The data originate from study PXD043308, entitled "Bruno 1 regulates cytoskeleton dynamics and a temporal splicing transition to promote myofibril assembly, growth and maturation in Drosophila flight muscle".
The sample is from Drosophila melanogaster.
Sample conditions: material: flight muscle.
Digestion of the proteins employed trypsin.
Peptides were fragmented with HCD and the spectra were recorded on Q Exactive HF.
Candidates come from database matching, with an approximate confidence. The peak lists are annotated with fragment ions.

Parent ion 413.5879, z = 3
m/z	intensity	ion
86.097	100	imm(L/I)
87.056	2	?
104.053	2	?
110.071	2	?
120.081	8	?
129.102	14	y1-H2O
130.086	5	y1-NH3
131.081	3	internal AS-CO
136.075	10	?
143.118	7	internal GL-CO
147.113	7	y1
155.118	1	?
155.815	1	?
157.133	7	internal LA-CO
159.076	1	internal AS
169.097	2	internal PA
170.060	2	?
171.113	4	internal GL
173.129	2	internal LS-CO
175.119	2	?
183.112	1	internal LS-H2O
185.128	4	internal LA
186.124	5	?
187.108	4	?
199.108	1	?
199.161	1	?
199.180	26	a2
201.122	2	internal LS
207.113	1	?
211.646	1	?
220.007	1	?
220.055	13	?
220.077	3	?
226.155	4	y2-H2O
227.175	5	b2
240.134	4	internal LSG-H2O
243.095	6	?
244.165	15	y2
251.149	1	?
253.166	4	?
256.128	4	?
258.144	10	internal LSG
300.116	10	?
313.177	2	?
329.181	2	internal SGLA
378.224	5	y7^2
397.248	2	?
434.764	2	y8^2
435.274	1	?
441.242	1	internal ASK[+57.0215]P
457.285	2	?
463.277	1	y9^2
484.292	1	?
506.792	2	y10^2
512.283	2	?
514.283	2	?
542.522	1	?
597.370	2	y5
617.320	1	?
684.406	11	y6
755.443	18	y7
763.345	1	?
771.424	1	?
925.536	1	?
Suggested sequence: LLSGLASK[+57.0215]PAPK, probability 70%
Precursor neutral mass: 1237.742 Da